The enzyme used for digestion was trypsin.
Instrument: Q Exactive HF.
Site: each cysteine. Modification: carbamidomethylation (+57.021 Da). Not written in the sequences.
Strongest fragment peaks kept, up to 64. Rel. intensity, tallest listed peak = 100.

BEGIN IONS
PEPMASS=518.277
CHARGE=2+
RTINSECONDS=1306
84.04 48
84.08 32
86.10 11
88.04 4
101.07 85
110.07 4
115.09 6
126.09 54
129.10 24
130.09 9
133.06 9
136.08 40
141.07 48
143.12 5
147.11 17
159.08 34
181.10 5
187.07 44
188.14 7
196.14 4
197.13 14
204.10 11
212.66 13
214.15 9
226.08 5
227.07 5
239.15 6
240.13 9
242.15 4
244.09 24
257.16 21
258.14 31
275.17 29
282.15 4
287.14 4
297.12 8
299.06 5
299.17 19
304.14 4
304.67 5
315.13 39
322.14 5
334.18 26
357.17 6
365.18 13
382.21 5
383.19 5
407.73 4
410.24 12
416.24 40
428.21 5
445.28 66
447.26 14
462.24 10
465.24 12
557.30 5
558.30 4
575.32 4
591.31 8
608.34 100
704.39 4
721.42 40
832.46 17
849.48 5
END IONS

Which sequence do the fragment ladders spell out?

A neutral mass of 1034.539 Da follows from the precursor at m/z 518.277 with charge 2+.

The y series goes from the C-terminus, and its starting value is water plus a proton (19.018):
y1 147.11: +128.09 = K
y2 275.17: +128.06 = Q
y? 445.28: +170.11 = a gap that may be A + V, or G + L/I (this step gives no order)
y? 608.34: +163.06 = Y
y? 721.42: +113.08 = L/I
y? 849.48: +128.06 = Q
Mass difference, last y ion to MH+: 186.07 = a gap that may be W, or A + D, or E + G (this step gives no order)

Here is the b series, read from the N-terminus and starting from a proton (1.007):
b? 187.07: +186.06 = a gap that may be W, or A + D, or E + G (this step gives no order)
b? 315.13: +128.06 = Q
b? 428.21: +113.08 = L/I

Putting the steps together: [186.06]QLY[170.11]QK. This is not a full sequence. Read L as L or I.

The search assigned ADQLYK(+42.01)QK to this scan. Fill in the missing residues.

The gap of 186.06 is AD, calculated 186.064.
The gap of 170.11 is K(+42.01), calculated 170.106.
The peptide's calculated mass is 1034.540 Da.

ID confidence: high, 99%
Peak labels: 84.04 (imm. Q-NH3), 84.08 (imm. K-NH3), 86.10 (imm. L/I), 88.04 (imm. D), 101.07 (imm. Q), 126.09 (imm. K(ac)-NH3), 129.10 (y1-H2O), 130.09 (y1-NH3), 136.08 (imm. Y), 143.12 (imm. K(ac)), 147.11 (y1), 159.08 (a2), 187.07 (b2), 214.15 (int. QL-CO), 242.15 (int. QL), 244.09 (int. DQ), 257.16 (y2-H2O), 258.14 (y2-NH3), 275.17 (y2), 287.14 (a3), 297.12 (b3-H2O), 299.17 (int. K(+42.01)Q), 304.67 (y4^2), 315.13 (b3), 334.18 (int. YK(+42.01)), 357.17 (int. DQL), 428.21 (b4), 445.28 (y3), 447.26 (int. LYK(+42.01)), 462.24 (int. YK(+42.01)Q), 575.32 (int. QLYK(+42.01)), 591.31 (y4-NH3), 608.34 (y4), 704.39 (y5-NH3), 721.42 (y5), 832.46 (y6-NH3), 849.48 (y6)